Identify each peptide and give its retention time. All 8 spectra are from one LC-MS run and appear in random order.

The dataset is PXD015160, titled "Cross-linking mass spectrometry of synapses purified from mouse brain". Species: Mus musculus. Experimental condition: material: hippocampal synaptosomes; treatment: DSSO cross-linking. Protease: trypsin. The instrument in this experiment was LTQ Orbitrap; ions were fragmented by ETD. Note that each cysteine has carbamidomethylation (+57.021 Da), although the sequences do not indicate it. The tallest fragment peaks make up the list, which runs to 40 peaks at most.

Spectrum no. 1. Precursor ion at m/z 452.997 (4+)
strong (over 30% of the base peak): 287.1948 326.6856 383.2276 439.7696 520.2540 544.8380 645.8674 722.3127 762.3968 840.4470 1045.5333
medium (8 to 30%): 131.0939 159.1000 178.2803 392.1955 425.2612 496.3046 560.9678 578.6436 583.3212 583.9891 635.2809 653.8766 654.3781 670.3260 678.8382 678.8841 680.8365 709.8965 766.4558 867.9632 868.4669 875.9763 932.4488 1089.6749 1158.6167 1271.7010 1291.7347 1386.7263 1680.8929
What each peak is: 131.0939 is z_1 +K, 287.1948 is z_2 +R, 326.6856 is z_5++ +LDH, 383.2276 is z_6++ +L, 439.7696 is z_7++ +L, 544.8380 is z_9++ +LP, 645.8674 is z_11++ +DS, 709.8965 is z_12++ +Q, 392.1955 is c_3 +TIC, 520.2540 is c_4 +Q, 635.2809 is c_5 +D, 722.3127 is c_6 +S, 932.4488 is c_8 +LP, 1045.5333 is c_9 +L, 1158.6167 is c_10 +L, 1271.7010 is c_11 +L, 1386.7263 is c_12 +D, 762.3968 is c_13++ +H, 840.4470 is c_14++ +R, 425.2612 is z_3+H, 766.4558 is z_6+H, 1089.6749 is z_9+H, 1291.7347 is z_11+H
Proposed peptide: TICQDSLPLLLDHRK
Match confidence: confident
Alternative assignments: none in contention
Retention time: 92.2 min

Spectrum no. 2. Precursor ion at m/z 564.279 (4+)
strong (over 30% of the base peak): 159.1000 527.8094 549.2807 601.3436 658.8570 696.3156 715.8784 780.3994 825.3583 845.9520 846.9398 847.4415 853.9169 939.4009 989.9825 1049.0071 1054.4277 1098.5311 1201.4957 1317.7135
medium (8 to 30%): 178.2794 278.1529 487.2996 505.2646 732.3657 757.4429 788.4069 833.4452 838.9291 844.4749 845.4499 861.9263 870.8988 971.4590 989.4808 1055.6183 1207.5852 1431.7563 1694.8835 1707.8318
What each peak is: 159.1000 is z_1 +R, 757.4429 is z_6, 844.4749 is z_7 +S, 527.8094 is z_9++ +LP, 601.3436 is z_10++ +F, 658.8570 is z_11++ +D, 715.8784 is z_12++ +N, 780.3994 is z_13++ +E, 853.9169 is z_14++ +M[Oxidation], 989.4808 is z_16++ +DR, 278.1529 is c_2 +IM[Oxidation], 549.2807 is c_4 +DR, 696.3156 is c_5 +M[Oxidation], 825.3583 is c_6 +E, 939.4009 is c_7 +N, 1054.4277 is c_8 +D, 1201.4957 is c_9 +F, 870.8988 is c_14++, 1049.0071 is c_17++ +LSR, 1055.6183 is z_9+H, 1317.7135 is z_11+H, 1431.7563 is z_12+H, 1707.8318 is z_14+H, 989.9825 is z_16++ isotope
Proposed peptide: IM[Oxidation]DRM[Oxidation]ENDFLPSLELSRR
Match confidence: confident
Alternative assignments: none in contention
Retention time: 96.0 min

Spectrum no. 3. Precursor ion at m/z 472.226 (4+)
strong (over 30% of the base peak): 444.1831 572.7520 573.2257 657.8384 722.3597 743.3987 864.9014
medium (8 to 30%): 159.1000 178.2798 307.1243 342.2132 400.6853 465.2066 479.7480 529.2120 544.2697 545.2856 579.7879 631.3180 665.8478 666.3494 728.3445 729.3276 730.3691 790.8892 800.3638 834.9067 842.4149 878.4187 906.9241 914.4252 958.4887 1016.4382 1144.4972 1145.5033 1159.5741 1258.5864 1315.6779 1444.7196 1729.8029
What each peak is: 545.2856 is y_4, 159.1000 is z_1 +R, 743.3987 is z_6, 958.4887 is z_8 +SQ, 479.7480 is z_8++, 544.2697 is z_9++ +E, 579.7879 is z_10++ +A, 657.8384 is z_11++ +R, 722.3597 is z_12++ +E, 790.8892 is z_13++ +H, 307.1243 is c_3 +DSS, 444.1831 is c_4 +H, 573.2257 is c_5 +E, 729.3276 is c_6 +R, 800.3638 is c_7 +A, 400.6853 is c_7++, 465.2066 is c_8++ +E, 1016.4382 is c_9 +S, 1144.4972 is c_10 +Q, 572.7520 is c_10++, 728.3445 is c_13++ +LTP, 864.9014 is c_15++ +CI, 631.3180 is z_5+H, 1159.5741 is z_10+H, 1315.6779 is z_11+H, 1444.7196 is z_12+H
Proposed peptide: DSSHERAESQLTPCIR
Match confidence: confident
Alternative assignments: none in contention
Retention time: 50.5 min

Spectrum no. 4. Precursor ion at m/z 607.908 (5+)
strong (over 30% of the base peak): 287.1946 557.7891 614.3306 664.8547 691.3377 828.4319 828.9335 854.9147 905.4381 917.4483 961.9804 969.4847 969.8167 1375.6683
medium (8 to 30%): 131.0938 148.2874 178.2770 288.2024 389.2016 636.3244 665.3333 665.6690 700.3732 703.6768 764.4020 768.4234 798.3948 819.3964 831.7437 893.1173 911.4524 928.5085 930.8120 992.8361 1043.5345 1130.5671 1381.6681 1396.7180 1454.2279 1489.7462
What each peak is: 131.0938 is z_1 +K, 287.1946 is z_2 +R, 389.2016 is z_7++, 557.7891 is z_10++ +LSH, 614.3306 is z_11++ +L, 664.8547 is z_12++ +T, 700.3732 is z_13++ +A, 764.4020 is z_14++ +Q, 828.4319 is z_15++ +Q, 636.3244 is z_17+++ +NH, 665.3333 is z_18+++ +S, 703.6768 is z_19+++ +D, 831.7437 is z_23+++, 893.1173 is z_25+++ +IA, 930.8120 is z_26+++ +I, 928.5085 is c_9, 1043.5345 is c_10 +D, 1130.5671 is c_11 +S, 1381.6681 is c_13 +NH, 691.3377 is c_13++, 819.3964 is c_15++ +QQ, 854.9147 is c_16++ +A, 905.4381 is c_17++ +T, 961.9804 is c_18++ +L, 1375.6683 is c_26++, 917.4483 is c_26+++, 969.4847 is c_27+++ +R, 288.2024 is z_2+H, 665.6690 is z_18+++ isotope, 828.9335 is z_15++ isotope, 969.8167 is c_27+++ isotope
Proposed peptide: DNIIATSPVDSNHQQATLLSHTSSSQRK
Match confidence: confident
Alternative assignments: none in contention
Retention time: 69.5 min

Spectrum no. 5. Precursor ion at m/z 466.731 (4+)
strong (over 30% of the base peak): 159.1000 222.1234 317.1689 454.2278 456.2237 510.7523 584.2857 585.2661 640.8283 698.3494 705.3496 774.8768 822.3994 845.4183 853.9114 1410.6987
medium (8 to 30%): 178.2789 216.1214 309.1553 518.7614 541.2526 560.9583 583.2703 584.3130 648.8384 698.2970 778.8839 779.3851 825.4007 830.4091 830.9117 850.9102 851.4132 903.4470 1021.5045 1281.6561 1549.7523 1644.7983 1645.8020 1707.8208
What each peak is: 159.1000 is z_1 +R, 216.1214 is z_2 +G, 317.1689 is z_3 +T, 454.2278 is z_4 +H, 583.2703 is z_5 +E, 698.2970 is z_6 +D, 510.7523 is z_9++ +KPP, 584.2857 is z_10++ +F, 640.8283 is z_11++ +I, 705.3496 is z_12++ +E, 778.8839 is z_13++ +F, 822.3994 is z_14++ +S, 850.9102 is z_15++ +G, 222.1234 is c_2 +FG, 309.1553 is c_3 +S, 456.2237 is c_4 +F, 585.2661 is c_5 +E, 698.3494 is c_6 +I, 845.4183 is c_7 +F, 584.3130 is c_10++ +KPP, 774.8768 is c_13++ +DEH, 825.4007 is c_14++ +T, 853.9114 is c_15++ +G, 1021.5045 is z_9+H, 1281.6561 is z_11+H, 1410.6987 is z_12+H, 1644.7983 is z_14+H, 779.3851 is z_13++ isotope, 1645.8020 is z_14+H isotope
Proposed peptide: FGSFEIFKPPDEHTGR
Match confidence: confident
Alternative assignments: none in contention
Retention time: 97.7 min

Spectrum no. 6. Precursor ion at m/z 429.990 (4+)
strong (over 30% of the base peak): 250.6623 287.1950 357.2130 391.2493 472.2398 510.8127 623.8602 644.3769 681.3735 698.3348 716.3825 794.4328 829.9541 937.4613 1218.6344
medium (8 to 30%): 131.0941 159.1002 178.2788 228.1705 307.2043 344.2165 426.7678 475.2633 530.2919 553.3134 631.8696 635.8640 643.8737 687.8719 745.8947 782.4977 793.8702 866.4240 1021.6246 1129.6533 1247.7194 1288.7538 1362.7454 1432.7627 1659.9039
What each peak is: 131.0941 is z_1 +K, 287.1950 is z_2 +R, 344.2165 is z_3 +G, 250.6623 is z_4++ +R, 307.2043 is z_5++ +L, 391.2493 is z_7++ +AP, 426.7678 is z_8++ +A, 510.8127 is z_10++ +AP, 623.8602 is z_12++ +EP, 681.3735 is z_13++ +D, 745.8947 is z_14++ +E, 228.1705 is c_2 +LP, 357.2130 is c_3 +E, 472.2398 is c_4 +D, 698.3348 is c_6 +EP, 866.4240 is c_8 +AP, 937.4613 is c_9 +A, 1218.6344 is c_12 +APL, 687.8719 is c_13++ +R, 716.3825 is c_14++ +G, 794.4328 is c_15++ +R, 782.4977 is z_7+H, 1021.6246 is z_10+H, 1247.7194 is z_12+H, 1362.7454 is z_13+H
Proposed peptide: LPEDEPAPAAPLRGRK
Match confidence: confident
Alternative assignments: none in contention
Retention time: 49.6 min

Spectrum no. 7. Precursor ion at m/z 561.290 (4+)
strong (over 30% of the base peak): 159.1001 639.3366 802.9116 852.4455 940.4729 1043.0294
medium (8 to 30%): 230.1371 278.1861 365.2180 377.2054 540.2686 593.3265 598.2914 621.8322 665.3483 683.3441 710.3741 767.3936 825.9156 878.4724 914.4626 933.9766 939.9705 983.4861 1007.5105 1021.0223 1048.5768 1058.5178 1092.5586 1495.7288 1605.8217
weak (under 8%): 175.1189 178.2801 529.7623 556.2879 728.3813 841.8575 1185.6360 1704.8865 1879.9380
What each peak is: 175.1189 is y_1 +R, 556.2879 is y_4 +YFA, 159.1001 is z_1 +R, 230.1371 is z_2 +A, 377.2054 is z_3 +F, 540.2686 is z_4 +Y, 639.3366 is z_5 +V, 710.3741 is z_6 +A, 767.3936 is z_7 +G, 914.4626 is z_8 +F, 1058.5178 is z_10 +GS, 529.7623 is z_10++, 598.2914 is z_11++ +H, 683.3441 is z_13++ +IG, 825.9156 is z_15++ +RE, 939.9705 is z_17++ +DL, 983.4861 is z_18++ +S, 278.1861 is c_2 +LF, 365.2180 is c_3 +S, 593.3265 is c_5 +DL, 878.4724 is c_7 +RE, 1048.5768 is c_9 +IG, 1185.6360 is c_10 +H, 621.8322 is c_11++ +G, 665.3483 is c_12++ +S, 802.9116 is c_15++ +FGA, 852.4455 is c_16++ +V, 933.9766 is c_17++ +Y, 1007.5105 is c_18++ +F, 1043.0294 is c_19++ +A, 1495.7288 is z_14+H, 1879.9380 is z_17+H, 940.4729 is z_17++ isotope
Proposed peptide: LFSDLREIGHGSFGAVYFAR
Match confidence: confident
Alternative assignments: none in contention
Retention time: 128.9 min

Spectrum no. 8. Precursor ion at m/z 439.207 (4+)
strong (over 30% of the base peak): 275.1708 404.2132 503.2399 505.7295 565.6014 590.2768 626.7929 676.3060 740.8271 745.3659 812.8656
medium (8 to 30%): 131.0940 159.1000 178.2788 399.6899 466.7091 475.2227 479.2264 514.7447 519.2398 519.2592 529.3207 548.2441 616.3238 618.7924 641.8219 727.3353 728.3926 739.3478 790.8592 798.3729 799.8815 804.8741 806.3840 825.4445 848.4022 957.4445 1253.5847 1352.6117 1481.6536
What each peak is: 519.2592 is y_4, 131.0940 is z_1 +K, 503.2399 is z_4 +QPM[Oxidation], 616.3238 is z_5 +I, 745.3659 is z_6 +E, 957.4445 is z_8 +DP, 479.2264 is z_8++, 514.7447 is z_9++ +A, 618.7924 is z_11++ +AH, 676.3060 is z_12++ +D, 740.8271 is z_13++ +E, 804.8741 is z_14++ +K, 275.1708 is c_2 +EK, 404.2132 is c_3 +E, 519.2398 is c_4 +D, 590.2768 is c_5 +A, 727.3353 is c_6 +H, 798.3729 is c_7 +A, 399.6899 is c_7++, 505.7295 is c_9++ +DP, 626.7929 is c_11++ +EI, 739.3478 is c_13++ +QP, 812.8656 is c_14++ +M[Oxidation], 1352.6117 is z_12+H, 1481.6536 is z_13+H
Proposed peptide: EKEDAHADPEIQPM[Oxidation]K
Match confidence: confident
Alternative assignments: none in contention
Retention time: 27.5 min